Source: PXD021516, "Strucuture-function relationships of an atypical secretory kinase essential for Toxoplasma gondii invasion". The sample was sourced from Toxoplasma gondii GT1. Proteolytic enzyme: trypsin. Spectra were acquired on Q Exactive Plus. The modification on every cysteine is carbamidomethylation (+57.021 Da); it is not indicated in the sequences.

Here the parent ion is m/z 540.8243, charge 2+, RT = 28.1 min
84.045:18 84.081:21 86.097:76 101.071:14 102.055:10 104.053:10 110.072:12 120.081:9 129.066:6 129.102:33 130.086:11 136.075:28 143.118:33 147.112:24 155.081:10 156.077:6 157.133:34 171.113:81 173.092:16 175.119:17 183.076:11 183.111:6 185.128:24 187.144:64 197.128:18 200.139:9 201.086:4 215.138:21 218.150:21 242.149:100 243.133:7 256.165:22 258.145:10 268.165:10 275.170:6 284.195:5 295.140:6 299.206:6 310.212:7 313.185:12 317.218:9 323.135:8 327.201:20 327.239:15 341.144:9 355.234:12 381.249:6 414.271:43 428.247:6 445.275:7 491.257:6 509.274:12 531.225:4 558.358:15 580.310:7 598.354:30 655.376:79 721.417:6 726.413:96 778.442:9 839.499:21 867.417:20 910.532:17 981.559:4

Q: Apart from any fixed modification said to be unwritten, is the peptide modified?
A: No modification to report.

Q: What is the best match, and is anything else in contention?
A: VAALAGPSPVAK
Estimated probability: 0.99

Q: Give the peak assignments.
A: 84.081 -> imm. K-NH3 | 86.097 -> imm. L/I | 101.071 -> internal AG-CO | 129.066 -> internal AG | 129.102 -> y1-H2O | 130.086 -> y1-NH3 | 143.118 -> a2 | 147.112 -> y1 | 155.081 -> internal GP | 157.133 -> internal AL-CO | 171.113 -> b2 | 185.128 -> internal AL | 197.128 -> internal PV | 200.139 -> y2-H2O | 218.150 -> y2 | 242.149 -> b3 | 256.165 -> internal AAL | 268.165 -> internal PVA | 299.206 -> y3-H2O | 313.185 -> internal ALAG | 317.218 -> y3 | 327.201 -> internal AALA | 327.239 -> a4 | 355.234 -> b4 | 414.271 -> y4 | 598.354 -> y6 | 655.376 -> y7 | 726.413 -> y8 | 839.499 -> y9 | 910.532 -> y10

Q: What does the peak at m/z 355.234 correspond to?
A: The peak at m/z 355.234 comes from b4, that is, the first 4 residues (VAAL), charge 1+.

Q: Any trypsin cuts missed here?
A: None were missed.